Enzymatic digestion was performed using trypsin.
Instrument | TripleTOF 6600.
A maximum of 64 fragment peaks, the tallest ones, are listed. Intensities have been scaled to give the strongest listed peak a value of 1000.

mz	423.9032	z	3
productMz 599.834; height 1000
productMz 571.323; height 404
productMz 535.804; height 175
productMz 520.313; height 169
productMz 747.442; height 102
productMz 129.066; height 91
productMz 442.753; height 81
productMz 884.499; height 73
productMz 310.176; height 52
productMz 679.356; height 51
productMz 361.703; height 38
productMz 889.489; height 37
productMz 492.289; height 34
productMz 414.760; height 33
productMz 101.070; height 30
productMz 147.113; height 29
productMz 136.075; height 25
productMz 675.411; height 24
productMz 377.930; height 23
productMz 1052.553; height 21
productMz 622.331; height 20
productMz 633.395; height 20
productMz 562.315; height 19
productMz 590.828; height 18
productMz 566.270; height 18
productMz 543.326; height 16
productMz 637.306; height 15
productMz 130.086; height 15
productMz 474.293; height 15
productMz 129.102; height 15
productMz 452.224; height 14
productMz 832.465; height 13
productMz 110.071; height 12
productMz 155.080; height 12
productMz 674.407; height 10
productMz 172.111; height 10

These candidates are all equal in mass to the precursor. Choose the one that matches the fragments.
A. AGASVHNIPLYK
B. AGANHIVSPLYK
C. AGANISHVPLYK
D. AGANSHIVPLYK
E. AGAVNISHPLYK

A fits best.

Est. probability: 0.99
Ions assigned:
147.113: y(1) +K
310.176: y(2) +Y
520.313: y(4) +PL
633.395: y(5) +I
747.442: y(6) +N
884.499: y(7) +H
442.753: y(7)^2
492.289: y(8)^2 +V
535.804: y(9)^2 +S
571.323: y(10)^2 +A
599.834: y(11)^2 +G
129.066: b(2) +AG
637.306: b(7)
129.102: y(1)-18
130.086: y(1)-17
562.315: y(10)-18^2
590.828: y(11)-18^2
101.070: a(2)
172.111: a(3)
110.071: immonium H
136.075: immonium Y